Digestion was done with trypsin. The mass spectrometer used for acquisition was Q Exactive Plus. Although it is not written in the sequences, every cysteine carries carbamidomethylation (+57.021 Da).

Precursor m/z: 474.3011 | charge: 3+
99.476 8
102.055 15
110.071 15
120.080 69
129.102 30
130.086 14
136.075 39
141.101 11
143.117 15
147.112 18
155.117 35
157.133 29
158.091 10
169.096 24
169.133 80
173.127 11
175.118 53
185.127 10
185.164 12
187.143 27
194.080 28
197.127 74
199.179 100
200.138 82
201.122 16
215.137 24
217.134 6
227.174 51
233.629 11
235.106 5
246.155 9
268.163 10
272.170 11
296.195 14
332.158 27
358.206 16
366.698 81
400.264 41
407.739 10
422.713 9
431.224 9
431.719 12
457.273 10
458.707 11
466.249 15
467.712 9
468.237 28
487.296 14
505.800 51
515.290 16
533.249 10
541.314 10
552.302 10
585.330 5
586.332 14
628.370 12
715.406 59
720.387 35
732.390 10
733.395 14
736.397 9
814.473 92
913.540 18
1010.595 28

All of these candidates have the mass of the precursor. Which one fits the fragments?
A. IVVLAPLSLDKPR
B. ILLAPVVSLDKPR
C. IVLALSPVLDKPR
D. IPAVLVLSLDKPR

ILLAPVVSLDKPR, listed as B. Matched b and y ions by option: 7 for A, 15 for B, 5 for C and 7 for D.

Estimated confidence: 99%
Fragment annotation: y_1-17 158.091, y_1 175.118, a_2 199.179, b_2 227.174, int APV 268.163, y_2 272.170, int PVV 296.195, y_6^2 358.206, y_3 400.264, y_7^2 407.739, y_8^2 457.273, y_9^2 505.800, y_4 515.290, y_10^2 541.314, y_5 628.370, y_6 715.406, y_7 814.473, y_8 913.540, y_9 1010.595